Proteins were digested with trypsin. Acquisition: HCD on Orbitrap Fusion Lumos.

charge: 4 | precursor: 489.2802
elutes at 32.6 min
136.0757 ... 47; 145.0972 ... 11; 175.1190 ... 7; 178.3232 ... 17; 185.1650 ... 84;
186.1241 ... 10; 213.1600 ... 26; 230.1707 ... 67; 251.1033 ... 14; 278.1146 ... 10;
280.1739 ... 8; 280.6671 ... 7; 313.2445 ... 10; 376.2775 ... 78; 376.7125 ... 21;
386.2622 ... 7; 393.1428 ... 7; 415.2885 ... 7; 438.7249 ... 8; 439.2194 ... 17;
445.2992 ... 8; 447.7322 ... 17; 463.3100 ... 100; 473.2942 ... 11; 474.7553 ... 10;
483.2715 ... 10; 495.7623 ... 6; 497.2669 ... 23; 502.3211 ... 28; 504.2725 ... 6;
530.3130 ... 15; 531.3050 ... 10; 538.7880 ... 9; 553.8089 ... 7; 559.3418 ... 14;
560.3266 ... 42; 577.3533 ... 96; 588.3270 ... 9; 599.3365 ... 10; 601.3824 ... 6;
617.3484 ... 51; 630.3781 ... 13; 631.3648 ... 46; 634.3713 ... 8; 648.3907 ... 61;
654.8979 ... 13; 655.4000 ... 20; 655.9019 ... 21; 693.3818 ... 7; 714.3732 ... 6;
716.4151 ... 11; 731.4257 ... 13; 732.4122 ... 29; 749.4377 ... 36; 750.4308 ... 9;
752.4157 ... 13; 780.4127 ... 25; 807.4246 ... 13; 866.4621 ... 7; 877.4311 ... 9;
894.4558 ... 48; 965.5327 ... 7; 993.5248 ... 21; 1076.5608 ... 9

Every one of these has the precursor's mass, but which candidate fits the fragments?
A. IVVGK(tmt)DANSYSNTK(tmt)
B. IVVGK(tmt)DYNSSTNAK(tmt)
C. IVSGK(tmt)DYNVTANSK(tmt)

Option C: IVSGK(tmt)DYNVTANSK(tmt).

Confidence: 0.99
Fragment assignments:
ion	m/z
y1	376.2775
y2	463.3100
y3	577.3533
y4	648.3907
y5	749.4377
b2	213.1600
b8++	553.8089
y2-H2O	445.2992
y3-H2O	559.3418
y3-NH3	560.3266
y3-H2O++	280.1739
y3-NH3++	280.6671
y4-H2O	630.3781
y4-NH3	631.3648
y5-H2O	731.4257
y5-NH3	732.4122
a2	185.1650
int(YN)	278.1146
int(DYN)	393.1428
int(GK(tmt))	415.2885
int(K(tmt)D)	473.2942
int(SGK(tmt))	502.3211
int(GK(tmt)D)	530.3130
int(SGK(tmt)D)	617.3484
int(GK(tmt)DY)	693.3818
Imm-Y	136.0757
intact tag	230.1707